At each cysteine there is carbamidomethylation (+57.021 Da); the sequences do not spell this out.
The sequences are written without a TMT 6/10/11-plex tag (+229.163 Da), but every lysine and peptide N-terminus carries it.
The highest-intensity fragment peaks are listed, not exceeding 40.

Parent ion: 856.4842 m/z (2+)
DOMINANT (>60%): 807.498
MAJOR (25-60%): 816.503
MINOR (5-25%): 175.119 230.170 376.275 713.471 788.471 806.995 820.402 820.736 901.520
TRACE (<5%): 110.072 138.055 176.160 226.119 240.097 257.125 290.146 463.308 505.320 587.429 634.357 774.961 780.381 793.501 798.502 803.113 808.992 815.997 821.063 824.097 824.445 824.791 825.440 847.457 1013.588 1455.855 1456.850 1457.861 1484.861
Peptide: KGS[Phospho]PGLEEK - confident
Mods: phosphorylation on S3
Calculated monoisotopic mass: 1710.9526 Da
Precursor error: +0.7 ppm
Bonds covered: 5 of 8
Species: Mus musculus
Neutral mass: 1710.954 Da
Order not shown by the fragments: G2-S3, P4-L6
Fragment annotation:
230.170: cleaved tag
376.275: y1
505.320: y2
587.429: b1
634.357: y3
713.471: b3-H3PO4
807.498: precursor-H3PO4^2
901.520: y6

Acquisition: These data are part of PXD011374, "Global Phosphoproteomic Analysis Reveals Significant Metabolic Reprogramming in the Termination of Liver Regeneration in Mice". Sample source (organism): Mus musculus. The sample: material: liver; extract: phosphopeptides (IMAC enrichment). The digestion used trypsin. Spectra were recorded on Q Exactive Plus using HCD fragmentation.